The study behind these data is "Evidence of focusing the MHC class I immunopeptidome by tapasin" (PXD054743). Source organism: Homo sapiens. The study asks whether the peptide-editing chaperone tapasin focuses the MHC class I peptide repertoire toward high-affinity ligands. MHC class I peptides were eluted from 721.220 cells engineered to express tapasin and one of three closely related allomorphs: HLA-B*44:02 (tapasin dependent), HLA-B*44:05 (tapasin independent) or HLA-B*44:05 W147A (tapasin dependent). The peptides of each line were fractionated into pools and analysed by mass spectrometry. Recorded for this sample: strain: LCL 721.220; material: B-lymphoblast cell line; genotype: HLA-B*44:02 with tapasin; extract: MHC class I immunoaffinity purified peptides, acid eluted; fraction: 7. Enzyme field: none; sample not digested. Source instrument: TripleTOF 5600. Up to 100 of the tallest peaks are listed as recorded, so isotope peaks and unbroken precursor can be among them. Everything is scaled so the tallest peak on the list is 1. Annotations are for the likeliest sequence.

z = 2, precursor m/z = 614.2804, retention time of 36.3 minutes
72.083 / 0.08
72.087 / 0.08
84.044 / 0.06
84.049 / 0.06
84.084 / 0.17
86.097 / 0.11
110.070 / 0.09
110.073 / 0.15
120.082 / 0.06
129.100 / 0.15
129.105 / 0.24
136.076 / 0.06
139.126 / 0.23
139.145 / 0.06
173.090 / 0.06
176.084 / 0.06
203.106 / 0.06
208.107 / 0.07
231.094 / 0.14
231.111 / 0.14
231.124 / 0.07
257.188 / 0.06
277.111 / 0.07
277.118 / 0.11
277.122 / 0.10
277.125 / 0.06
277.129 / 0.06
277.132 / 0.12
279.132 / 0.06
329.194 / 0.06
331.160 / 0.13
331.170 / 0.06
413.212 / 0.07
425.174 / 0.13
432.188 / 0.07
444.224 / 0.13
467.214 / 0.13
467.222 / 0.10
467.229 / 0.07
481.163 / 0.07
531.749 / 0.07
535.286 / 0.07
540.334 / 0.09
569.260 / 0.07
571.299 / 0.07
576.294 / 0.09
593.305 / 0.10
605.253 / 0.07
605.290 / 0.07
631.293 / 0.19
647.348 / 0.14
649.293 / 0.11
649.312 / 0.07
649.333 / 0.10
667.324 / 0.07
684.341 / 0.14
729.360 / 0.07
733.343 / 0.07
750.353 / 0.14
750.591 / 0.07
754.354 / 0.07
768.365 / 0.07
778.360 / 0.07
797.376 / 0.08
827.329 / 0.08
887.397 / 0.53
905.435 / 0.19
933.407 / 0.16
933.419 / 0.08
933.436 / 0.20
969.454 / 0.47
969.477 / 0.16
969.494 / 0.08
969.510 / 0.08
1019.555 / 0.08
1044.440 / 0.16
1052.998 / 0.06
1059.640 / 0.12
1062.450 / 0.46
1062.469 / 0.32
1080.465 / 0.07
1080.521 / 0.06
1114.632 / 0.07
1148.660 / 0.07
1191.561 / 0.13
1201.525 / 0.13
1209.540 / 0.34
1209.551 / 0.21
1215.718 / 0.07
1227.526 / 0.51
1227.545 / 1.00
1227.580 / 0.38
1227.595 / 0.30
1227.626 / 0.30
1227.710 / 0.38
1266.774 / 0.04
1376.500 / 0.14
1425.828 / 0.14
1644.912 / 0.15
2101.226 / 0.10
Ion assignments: 432.188 -> y3; 969.454 -> y7; 649.293 -> b5; 933.419 -> b7; 467.214 -> b7 2+; 1062.469 -> b8; 277.118 -> y2-H2O; 231.094 -> a2; 1227.545 -> prec; 84.044 -> E-H2O immonium; 110.070 -> H immonium; 120.082 -> F immonium; 136.076 -> Y immonium
Suggested sequence: EEAYRFHEF, probability 90%
Mods: none; Explained intensity: 19%; Cleavages seen: 5 of 8; Taxon: Homo sapiens